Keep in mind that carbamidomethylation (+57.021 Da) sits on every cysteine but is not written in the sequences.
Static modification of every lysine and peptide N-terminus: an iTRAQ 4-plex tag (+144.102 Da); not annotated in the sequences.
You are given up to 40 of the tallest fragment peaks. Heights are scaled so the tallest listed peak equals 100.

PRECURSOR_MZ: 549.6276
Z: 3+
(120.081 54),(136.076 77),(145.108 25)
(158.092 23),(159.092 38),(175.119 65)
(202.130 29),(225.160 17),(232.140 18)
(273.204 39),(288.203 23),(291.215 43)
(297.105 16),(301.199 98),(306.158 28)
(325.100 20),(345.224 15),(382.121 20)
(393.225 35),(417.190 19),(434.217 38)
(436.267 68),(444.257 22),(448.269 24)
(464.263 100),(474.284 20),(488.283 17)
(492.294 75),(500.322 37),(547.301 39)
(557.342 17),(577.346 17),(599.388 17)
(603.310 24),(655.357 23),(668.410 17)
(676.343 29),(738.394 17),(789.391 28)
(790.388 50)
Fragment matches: 175.119 y1, 288.203 y2, 488.283 y4, 603.310 y5, 789.391 y6, 500.322 b3, 599.388 b4, 158.092 y1-NH3, 159.092 immonium W, 145.108 cleaved tag
Proposed sequence: ILEVCVWDAELR
Estimated confidence: 0.99
Other contenders: none
Modifications: only the fixed ones
Intensity explained: 22%
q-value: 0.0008
From protein: DnaJ homolog subfamily C member 3 (Dnajc3, Q91YW3)
Location: 180-191
Protein's organism: Mus musculus
Measured neutral mass: 1645.861 Da
Order not fixed by the main ion series: I1-E3, C5-V6, A9-E10

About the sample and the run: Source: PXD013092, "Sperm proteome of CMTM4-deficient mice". The sample was taken from Mus musculus. The digest was prepared with trypsin. MS/MS acquired on Q Exactive.